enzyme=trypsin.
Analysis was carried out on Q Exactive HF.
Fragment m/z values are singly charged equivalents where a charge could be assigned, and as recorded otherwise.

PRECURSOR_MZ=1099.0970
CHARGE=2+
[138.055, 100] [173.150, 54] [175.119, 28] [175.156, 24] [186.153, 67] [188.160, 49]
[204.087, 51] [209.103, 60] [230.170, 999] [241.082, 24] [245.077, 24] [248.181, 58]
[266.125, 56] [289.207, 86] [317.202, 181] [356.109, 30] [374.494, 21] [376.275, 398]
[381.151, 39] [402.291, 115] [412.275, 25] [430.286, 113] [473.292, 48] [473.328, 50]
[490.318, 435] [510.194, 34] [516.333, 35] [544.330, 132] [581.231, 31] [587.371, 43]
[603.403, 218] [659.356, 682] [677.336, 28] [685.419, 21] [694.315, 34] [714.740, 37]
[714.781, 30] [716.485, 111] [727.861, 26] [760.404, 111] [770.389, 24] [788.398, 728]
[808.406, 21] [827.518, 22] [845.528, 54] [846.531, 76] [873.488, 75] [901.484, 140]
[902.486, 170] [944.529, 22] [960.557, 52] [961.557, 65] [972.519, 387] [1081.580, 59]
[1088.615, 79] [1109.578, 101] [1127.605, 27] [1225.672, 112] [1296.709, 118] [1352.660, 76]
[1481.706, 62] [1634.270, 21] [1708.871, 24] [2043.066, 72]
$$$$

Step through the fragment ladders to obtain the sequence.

Taking the precursor at m/z 1099.0970 with its charge of 2+, we get a neutral mass of 2196.179 Da.

Reading the y ions from the C-terminus, with water plus a proton (19.018) as the start:
y1 376.275: +357.257 = K(+229.16)
y2 490.318: +114.043 = N
y3 603.403: +113.085 = L/I
y4 716.485: +113.082 = L/I
y5 845.528: +129.043 = E
y6 960.557: +115.029 = D
y7 1088.615: +128.058 = Q
y8 1225.672: +137.057 = H
y9 1296.709: +71.037 = A
Subtract the last y ion from the whole peptide (MH+): 900.48 = a gap, left open

b series from the N-terminal end, starting value H+ (1.007):
b1 317.202: +316.195 = S with the terminal +229.16
b2 430.286: +113.084 = L/I
b3 544.330: +114.044 = N
b4 659.356: +115.026 = D
b5 788.398: +129.042 = E
b6 901.484: +113.086 = L/I
b7 972.519: +71.035 = A
b8 1109.578: +137.059 = H
b10 1352.660: +243.082 = maybe D + Q, or E + N, or G + W; order not shown
b11 1481.706: +129.046 = E

For the matched peptide, (+229.16)-SLNDEIAHQDELINK(+229.16), the calculated mass is 2196.179 Da. These steps cannot tell L from I.

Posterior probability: 0.99
Fragment matches: [(230.170, "tag ion"), (788.398, "b(5)"), (659.356, "b(4)"), (490.318, "y(2)"), (376.275, "y(1)"), (972.519, "b(7)"), (603.403, "y(3)"), (317.202, "b(1)"), (901.484, "b(6)"), (544.330, "b(3)"), (1296.709, "y(9)"), (402.291, "a(2)"), (430.286, "b(2)"), (1225.672, "y(8)"), (716.485, "y(4)"), (760.404, "a(5)"), (1109.578, "b(8)"), (289.207, "a(1)"), (1088.615, "y(7)"), (1352.660, "b(10)"), (873.488, "a(6)"), (1481.706, "b(11)"), (209.103, "internal AH"), (1081.580, "a(8)"), (266.125, "internal HQ"), (845.528, "y(5)"), (960.557, "y(6)"), (473.292, "y(2)-NH3"), (381.151, "internal HQD"), (516.333, "a(3)"), (510.194, "internal HQDE"), (412.275, "b(2)-H2O"), (245.077, "internal DE"), (770.389, "b(5)-H2O"), (827.518, "y(5)-H2O"), (944.529, "a(7)")]